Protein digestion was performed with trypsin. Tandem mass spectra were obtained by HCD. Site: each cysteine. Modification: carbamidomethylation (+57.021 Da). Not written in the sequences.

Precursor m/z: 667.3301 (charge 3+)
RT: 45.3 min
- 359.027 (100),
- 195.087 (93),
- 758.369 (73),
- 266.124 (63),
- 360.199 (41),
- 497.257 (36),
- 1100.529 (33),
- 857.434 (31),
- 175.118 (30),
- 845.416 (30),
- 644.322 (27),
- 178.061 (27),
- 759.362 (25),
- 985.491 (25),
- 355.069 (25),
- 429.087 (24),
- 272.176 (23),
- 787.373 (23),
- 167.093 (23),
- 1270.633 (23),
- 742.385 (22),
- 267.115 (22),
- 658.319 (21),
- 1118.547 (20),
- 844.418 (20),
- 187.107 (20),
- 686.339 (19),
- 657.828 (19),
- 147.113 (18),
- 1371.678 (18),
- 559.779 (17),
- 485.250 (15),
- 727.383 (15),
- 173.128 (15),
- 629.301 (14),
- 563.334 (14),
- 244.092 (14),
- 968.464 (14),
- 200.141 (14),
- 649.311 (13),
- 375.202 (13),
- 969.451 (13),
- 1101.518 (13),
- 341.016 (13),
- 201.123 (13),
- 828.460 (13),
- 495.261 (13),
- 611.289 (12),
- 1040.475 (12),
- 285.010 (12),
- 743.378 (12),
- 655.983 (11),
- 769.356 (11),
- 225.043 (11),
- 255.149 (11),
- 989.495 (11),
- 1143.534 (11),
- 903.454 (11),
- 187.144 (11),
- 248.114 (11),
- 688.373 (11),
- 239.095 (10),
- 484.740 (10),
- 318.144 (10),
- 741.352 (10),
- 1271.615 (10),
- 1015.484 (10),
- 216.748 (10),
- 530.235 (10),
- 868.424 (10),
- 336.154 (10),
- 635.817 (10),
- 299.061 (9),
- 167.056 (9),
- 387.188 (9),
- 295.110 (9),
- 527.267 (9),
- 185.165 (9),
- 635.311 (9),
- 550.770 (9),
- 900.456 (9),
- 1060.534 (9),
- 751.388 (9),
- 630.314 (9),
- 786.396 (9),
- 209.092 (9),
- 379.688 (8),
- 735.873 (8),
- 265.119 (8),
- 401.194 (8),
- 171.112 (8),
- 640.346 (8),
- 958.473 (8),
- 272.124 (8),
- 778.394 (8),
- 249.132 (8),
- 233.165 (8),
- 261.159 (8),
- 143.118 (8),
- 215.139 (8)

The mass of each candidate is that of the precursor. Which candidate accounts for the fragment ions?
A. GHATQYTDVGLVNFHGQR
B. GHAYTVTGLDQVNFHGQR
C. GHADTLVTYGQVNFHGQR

Candidate B: GHAYTVTGLDQVNFHGQR.

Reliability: 0.99
Assignments: 175.12 [y1], 360.20 [y3], 497.26 [y4], 249.13 [y4^2+], 644.32 [y5], 758.37 [y6], 379.69 [y6^2+], 857.43 [y7], 985.49 [y8], 1100.53 [y9], 550.77 [y9^2+], 1270.63 [y11], 635.82 [y11^2+], 1371.68 [y12], 686.34 [y12^2+], 735.87 [y13^2+], 786.40 [y14^2+], 903.45 [y16^2+], 195.09 [b2], 266.12 [b3], 530.24 [b5], 629.30 [b6], 787.37 [b8], 900.46 [b9], 1015.48 [b10], 1143.53 [b11], 741.35 [y6-NH3], 968.46 [y8-NH3], 484.74 [y8-NH3^2+], 248.11 [b3-H2O], 611.29 [b6-H2O], 769.36 [b8-H2O], 167.09 [a2], 143.12 [GL-CO internal], 171.11 [GL internal], 173.13 [TV-CO internal], 201.12 [TV internal], 244.09 [DQ internal], 265.12 [YT internal], 318.14 [AYT-H2O internal], 336.15 [AYT internal], 387.19 [TGLD internal]